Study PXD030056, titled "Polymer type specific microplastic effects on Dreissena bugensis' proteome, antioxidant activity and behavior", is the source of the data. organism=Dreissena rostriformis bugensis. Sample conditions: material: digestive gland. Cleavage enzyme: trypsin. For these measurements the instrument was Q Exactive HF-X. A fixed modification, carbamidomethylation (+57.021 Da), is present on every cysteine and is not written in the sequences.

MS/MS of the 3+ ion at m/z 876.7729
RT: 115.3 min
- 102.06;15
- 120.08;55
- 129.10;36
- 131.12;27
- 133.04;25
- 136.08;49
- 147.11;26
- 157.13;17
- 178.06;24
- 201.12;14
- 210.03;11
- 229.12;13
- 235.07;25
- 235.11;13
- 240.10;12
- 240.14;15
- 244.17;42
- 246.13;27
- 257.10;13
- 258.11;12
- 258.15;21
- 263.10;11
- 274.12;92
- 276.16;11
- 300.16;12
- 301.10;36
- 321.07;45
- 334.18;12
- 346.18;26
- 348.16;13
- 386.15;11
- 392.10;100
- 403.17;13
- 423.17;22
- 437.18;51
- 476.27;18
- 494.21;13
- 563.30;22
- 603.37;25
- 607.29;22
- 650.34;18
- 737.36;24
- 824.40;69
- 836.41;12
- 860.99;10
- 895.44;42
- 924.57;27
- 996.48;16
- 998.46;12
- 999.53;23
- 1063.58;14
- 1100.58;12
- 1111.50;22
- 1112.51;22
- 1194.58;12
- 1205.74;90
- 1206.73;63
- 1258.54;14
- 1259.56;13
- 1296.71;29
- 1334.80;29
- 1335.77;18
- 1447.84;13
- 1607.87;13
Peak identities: 147.11 -> y1, 244.17 -> y2, 924.57 -> y8, 1205.74 -> y11, 603.37 -> y11²⁺, 1334.80 -> y12, 1447.84 -> y13, 1607.87 -> y14, 860.99 -> y15²⁺, 321.07 -> b2, 392.10 -> b3, 129.10 -> y1-H2O, 133.04 -> a1, 403.17 -> int CIE, 102.06 -> imm(E)
Interpretation: CCALGCSVLCIEPAISVRPIQPK - probable
PTMs: only the fixed ones; Theoretical neutral mass: 2627.3056 Da; Error: -3.3 ppm; Explained intensity: 31%; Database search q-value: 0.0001; Protein match: Papilin (DPMN_016823, A0A9D4NAD3)